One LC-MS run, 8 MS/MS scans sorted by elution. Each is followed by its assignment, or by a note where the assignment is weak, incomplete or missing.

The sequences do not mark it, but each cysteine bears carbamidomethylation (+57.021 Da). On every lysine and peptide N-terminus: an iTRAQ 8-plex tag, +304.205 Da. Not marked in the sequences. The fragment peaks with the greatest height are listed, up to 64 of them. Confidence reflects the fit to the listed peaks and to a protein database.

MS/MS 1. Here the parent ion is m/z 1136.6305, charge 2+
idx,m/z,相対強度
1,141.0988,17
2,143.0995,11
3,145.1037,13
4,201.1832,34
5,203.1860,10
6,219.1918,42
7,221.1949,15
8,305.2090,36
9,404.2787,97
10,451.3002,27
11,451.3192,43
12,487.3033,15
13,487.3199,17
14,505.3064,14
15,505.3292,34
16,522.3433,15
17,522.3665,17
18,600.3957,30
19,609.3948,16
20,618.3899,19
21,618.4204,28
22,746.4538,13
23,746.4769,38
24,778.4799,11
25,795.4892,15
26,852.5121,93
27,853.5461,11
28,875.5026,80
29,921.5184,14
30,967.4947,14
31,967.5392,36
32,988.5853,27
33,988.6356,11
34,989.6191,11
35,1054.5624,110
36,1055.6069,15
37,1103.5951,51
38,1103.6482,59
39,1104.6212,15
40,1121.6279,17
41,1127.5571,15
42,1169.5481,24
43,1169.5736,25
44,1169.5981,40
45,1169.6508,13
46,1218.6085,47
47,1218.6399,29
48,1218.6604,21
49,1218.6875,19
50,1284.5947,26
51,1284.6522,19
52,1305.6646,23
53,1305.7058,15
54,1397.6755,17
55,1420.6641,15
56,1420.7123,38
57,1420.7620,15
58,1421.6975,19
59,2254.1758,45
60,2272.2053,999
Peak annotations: b(1) = 404.28; y(1) = 451.32; b(2)-H2O = 487.32; b(2) = 505.33; b(3)-H2O = 600.40; y(3) = 609.39; b(3) = 618.42; b(4) = 746.48; y(5) = 795.49; y(6) = 852.51; b(5) = 875.50; y(7) = 967.54; b(6) = 988.59; y(8) = 1054.56
First choice: VTIQEIDNSN(+0.98)GSVSAK isolated at M+1
ID confidence: 0.85
Backbone bonds with an ion: 12 of 15

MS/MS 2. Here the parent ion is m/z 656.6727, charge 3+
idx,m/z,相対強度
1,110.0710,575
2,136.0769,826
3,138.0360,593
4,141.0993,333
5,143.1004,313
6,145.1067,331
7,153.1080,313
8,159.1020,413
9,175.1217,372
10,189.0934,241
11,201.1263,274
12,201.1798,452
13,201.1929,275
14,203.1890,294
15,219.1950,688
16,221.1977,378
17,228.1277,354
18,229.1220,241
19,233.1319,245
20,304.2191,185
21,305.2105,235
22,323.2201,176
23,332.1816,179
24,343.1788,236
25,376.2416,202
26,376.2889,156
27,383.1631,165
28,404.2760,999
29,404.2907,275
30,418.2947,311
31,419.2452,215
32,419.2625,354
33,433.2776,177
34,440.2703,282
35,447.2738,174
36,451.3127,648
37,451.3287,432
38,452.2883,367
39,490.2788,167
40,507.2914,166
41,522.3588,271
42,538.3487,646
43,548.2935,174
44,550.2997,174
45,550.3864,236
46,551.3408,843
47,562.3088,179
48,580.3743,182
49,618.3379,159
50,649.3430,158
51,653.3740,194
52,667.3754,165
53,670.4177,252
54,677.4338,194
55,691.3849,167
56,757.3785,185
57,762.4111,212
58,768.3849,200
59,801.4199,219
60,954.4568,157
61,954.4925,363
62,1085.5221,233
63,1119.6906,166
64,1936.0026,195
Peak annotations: immonium H = 110.07; y(1) = 175.12; whole tag = 305.21; a(1) = 376.29; b(1) = 404.28; y(4) = 538.35; b(2) = 551.34; y(5) = 653.37; a(3) = 670.42; y(6) = 768.38; y(8) = 954.46; y(9) = 1085.52
First choice: VFFSPMGEDDHLLR isolated at M+1
ID confidence: 0.99
Backbone bonds with an ion: 8 of 13

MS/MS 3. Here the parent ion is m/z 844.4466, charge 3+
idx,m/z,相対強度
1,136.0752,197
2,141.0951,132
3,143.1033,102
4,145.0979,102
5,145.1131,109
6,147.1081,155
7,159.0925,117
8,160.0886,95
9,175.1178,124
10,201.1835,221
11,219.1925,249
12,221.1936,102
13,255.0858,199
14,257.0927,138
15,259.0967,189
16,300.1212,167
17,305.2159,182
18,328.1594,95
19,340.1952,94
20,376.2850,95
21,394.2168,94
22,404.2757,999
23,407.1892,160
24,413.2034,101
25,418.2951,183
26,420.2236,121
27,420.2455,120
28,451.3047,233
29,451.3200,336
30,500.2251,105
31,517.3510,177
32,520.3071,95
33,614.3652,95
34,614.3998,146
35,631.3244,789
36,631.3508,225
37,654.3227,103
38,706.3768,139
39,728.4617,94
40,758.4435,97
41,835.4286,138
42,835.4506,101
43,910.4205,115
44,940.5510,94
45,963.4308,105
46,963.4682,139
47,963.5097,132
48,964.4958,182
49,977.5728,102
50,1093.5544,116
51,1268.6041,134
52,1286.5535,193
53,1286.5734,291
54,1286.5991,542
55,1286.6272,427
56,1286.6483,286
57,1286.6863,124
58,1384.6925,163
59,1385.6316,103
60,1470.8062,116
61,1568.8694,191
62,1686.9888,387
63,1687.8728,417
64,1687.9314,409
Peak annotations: immonium Y = 136.08; immonium W = 159.09; whole tag = 305.22; y(1) = 451.32; b(3) = 520.31; b(4) = 706.38; b(5) = 835.43; b(6) = 963.47; y(5) = 977.57; y(10) = 1470.81
First choice: GSAWEQPPPDLASYLYK isolated at M+1
ID confidence: 0.45
Also possible: GSAWEQ(+0.98)PPPDLASYLYK - 0.05

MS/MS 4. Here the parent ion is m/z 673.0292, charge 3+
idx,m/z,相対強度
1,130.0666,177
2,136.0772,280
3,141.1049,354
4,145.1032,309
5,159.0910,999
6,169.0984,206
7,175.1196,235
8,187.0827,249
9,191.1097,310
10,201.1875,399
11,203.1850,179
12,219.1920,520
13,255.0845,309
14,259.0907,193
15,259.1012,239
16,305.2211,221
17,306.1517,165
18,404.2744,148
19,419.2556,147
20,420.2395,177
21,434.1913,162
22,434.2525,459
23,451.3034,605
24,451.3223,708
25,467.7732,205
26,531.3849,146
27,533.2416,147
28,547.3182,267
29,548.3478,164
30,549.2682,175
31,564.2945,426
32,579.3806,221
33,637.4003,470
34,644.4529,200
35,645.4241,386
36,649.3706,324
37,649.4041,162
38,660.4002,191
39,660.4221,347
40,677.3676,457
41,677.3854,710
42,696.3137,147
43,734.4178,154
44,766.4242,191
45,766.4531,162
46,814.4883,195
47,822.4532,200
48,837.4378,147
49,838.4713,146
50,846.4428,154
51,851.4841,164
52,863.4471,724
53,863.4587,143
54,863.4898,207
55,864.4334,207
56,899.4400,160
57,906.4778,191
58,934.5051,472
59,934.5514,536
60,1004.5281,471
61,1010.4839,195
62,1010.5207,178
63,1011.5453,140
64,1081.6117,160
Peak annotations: immonium W = 159.09; b(1) = 420.24; y(1) = 451.32; y(5)²⁺ = 467.77; b(3) = 564.29; y(2) = 637.40; b(4) = 677.39; y(3) = 766.45; b(5) = 863.46; b(6) = 1010.52
First choice: DSGLWFAPAEWK isolated at M+2
ID confidence: 0.99
Backbone bonds with an ion: 9 of 11

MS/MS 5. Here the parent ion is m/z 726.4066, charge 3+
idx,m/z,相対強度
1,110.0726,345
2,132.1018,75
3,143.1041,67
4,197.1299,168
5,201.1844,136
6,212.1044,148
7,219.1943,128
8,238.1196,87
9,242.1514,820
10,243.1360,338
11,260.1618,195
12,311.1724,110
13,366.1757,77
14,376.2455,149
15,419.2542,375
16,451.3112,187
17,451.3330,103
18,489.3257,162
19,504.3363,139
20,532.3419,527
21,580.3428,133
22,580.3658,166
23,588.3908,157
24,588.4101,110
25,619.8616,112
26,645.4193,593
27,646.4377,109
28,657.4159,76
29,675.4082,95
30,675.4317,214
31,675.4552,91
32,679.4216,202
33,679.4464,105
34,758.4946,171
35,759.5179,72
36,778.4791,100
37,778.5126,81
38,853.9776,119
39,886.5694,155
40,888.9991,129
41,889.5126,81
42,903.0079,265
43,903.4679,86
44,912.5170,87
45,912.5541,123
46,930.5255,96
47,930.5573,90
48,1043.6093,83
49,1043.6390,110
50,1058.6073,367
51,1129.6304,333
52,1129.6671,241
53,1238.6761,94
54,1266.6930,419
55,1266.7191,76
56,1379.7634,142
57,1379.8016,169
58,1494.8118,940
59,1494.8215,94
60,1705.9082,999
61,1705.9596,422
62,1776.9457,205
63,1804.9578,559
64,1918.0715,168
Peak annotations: immonium H = 110.07; y(1) = 132.10; int PN = 212.10; y(2)-H2O = 242.15; y(2)-NH3 = 243.14; y(2) = 260.16; int PNV = 311.17; int HID = 366.18; b(1) = 419.25; a(2) = 504.34; b(2) = 532.34; b(3) = 645.42; b(4) = 758.49; b(5) = 886.57; b(14)²⁺ = 903.01; b(7) = 1058.61; b(8) = 1129.67; b(9) = 1266.72; b(10) = 1379.80; b(11) = 1494.82; b(13) = 1705.91; b(14) = 1804.96; b(15) = 1918.07
First choice: NLILQGDAHIDPNVLQL
ID confidence: 0.99
Error: -8.2 ppm
Backbone bonds with an ion: 14 of 16
Termini: one end was not made by the enzyme

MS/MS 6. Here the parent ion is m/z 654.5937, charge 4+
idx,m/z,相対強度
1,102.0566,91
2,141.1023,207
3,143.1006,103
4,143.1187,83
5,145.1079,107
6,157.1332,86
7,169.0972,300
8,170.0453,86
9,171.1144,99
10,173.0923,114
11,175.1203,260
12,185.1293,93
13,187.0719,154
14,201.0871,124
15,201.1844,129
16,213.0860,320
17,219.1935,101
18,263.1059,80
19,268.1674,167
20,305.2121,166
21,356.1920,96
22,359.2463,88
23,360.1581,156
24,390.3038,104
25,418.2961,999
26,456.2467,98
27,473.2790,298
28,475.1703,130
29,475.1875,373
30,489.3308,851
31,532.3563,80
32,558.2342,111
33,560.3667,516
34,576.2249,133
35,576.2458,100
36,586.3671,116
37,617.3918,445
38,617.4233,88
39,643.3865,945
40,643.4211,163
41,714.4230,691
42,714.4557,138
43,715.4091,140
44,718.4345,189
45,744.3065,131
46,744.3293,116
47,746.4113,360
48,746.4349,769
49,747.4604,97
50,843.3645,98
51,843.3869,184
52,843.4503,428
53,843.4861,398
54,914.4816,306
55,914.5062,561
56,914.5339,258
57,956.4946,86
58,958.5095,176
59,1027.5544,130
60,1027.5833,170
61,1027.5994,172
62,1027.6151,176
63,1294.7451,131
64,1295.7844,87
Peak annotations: int PA-CO = 141.10; int GI-CO = 143.12; int IA-CO = 157.13; int PA = 169.10; int GI = 171.11; int AE-CO = 173.09; y(1) = 175.12; int IA = 185.13; int GE = 187.07; int AE = 201.09; int PD = 213.09; whole tag = 305.21; int AGIN = 356.19; y(3) = 359.25; a(1) = 390.30; b(1) = 418.30; y(4) = 473.28; b(2) = 489.33; b(3) = 560.37; int PDFDT = 576.22; y(5) = 586.37; b(4) = 617.39; y(6) = 643.39; y(7) = 714.42; a(5) = 718.43; b(5) = 746.43; b(6) = 843.49; y(9) = 914.51; b(7) = 958.51; y(10) = 1027.58
First choice: LAAGEPDFDTPAPIAEAGINAIR isolated at M+2
ID confidence: 0.99
Backbone bonds with an ion: 15 of 22

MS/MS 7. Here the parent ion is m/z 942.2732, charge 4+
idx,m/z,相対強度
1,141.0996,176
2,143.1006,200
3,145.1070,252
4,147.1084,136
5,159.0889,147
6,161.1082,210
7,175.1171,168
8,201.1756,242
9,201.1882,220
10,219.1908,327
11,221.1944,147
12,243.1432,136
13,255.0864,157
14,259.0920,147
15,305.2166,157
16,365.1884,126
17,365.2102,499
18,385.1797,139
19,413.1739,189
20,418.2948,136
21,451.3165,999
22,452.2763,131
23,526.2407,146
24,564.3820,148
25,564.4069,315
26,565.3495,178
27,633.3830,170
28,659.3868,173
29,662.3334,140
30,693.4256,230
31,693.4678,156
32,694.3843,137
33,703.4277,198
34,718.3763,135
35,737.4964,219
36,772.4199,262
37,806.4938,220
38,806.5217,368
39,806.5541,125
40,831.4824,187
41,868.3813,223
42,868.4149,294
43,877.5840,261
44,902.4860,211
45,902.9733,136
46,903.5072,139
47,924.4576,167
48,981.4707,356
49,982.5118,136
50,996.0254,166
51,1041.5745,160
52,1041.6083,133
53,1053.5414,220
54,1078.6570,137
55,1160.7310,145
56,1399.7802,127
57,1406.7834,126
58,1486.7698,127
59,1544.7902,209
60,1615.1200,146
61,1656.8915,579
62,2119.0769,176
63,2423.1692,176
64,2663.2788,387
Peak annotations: immonium W = 159.09; y(1) = 451.32; y(2) = 564.41; b(9)²⁺ = 772.42; y(4) = 806.52; b(11)²⁺ = 902.49; b(7) = 1399.78; b(10) = 1656.89
First choice: KAPYEDSSGIFWDNDSLAGLLALELK isolated at M+1
ID confidence: 0.70
Also possible: KAPYEDSSGIFWDN(+0.98)DSLAGLLALELK - 0.20

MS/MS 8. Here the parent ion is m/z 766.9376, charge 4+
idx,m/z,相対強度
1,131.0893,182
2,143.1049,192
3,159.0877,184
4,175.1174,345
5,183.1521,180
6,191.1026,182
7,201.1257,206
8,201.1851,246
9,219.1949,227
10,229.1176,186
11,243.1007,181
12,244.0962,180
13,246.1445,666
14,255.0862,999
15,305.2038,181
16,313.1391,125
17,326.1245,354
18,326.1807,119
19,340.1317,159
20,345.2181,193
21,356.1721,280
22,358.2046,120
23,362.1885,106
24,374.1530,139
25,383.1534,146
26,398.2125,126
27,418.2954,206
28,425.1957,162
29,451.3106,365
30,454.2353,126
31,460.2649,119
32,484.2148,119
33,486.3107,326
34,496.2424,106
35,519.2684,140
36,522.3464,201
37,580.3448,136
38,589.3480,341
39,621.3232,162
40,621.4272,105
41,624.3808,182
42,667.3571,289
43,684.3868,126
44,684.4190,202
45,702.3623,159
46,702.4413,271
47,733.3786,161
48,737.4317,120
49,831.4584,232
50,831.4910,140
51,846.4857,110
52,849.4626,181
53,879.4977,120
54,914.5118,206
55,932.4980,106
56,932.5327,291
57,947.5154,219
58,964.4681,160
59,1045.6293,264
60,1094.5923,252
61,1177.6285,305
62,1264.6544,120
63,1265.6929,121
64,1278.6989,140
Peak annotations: y(1) = 175.12; y(3) = 345.22; b(1) = 418.30; b(4) = 702.44; y(7) = 831.46; b(5) = 831.49; b(6)-H2O = 914.51; b(6) = 932.53; b(7) = 1045.63; y(11) = 1177.63; y(12) = 1264.65
First choice: IGNIETLLIGSAAGAISSSATFPLEVAR isolated at M+2
ID confidence: 0.90
Backbone bonds with an ion: 10 of 27

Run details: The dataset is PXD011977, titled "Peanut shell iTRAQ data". The sample was sourced from Arachis hypogaea. iTRAQ-labelled peptides pooled, fractionated by high-pH (pH 9.8) reversed-phase HPLC on a Prominence system, fractions analysed on a TripleTOF 5600. Experimental condition: run type: fraction series; material: shell; extract: high-pH reversed-phase peptide fraction; itraq channels: mixed treatment conditions. Digest: trypsin. Analysis was carried out on TripleTOF 5600.